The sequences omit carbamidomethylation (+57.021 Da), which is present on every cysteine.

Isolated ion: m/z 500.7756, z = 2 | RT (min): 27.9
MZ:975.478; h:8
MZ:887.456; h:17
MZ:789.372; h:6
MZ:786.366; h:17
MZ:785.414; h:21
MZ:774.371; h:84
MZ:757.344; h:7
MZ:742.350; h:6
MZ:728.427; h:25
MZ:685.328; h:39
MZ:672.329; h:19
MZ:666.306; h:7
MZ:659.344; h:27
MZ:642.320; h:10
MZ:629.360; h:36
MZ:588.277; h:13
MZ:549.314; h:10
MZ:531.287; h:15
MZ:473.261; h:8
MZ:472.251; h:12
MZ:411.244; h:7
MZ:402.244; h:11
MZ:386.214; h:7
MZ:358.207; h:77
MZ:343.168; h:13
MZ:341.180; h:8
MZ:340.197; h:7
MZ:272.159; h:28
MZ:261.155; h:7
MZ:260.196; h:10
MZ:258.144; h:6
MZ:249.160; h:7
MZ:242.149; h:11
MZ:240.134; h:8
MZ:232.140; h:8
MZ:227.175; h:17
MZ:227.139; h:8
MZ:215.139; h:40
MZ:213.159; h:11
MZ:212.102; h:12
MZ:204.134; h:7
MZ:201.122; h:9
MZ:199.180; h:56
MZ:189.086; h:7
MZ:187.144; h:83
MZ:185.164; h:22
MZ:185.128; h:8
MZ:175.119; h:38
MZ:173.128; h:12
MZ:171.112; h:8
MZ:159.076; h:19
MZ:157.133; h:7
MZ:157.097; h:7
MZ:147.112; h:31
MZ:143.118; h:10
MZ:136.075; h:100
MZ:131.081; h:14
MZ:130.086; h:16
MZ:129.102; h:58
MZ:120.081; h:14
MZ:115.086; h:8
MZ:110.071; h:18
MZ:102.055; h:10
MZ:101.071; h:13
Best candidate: LIDQEINR - 0.90 or LLDQEINR - 0.10
Modified residues: none
Monoisotopic mass: 999.5349 Da
Precursor error: +1.7 ppm
Intensity explained: 24%
Observed mass: 999.537 Da
Fragment annotation (top candidate): 101.071 Imm-Q, 102.055 Imm-E, 175.119 y1, 199.180 a2, 227.175 b2, 402.244 y3, 531.287 y4, 642.320 y5-NH3, 659.344 y5, 757.344 y6-NH3, 774.371 y6, 887.456 y7

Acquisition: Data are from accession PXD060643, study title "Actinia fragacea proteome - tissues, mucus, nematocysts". Origin (species): Actinia fragacea. Sample details: material: nematocysts; extract: SDT buffer protein extract, trypsin digest. The proteins had been digested by trypsin. What were the spectra measured on? Q Exactive HF.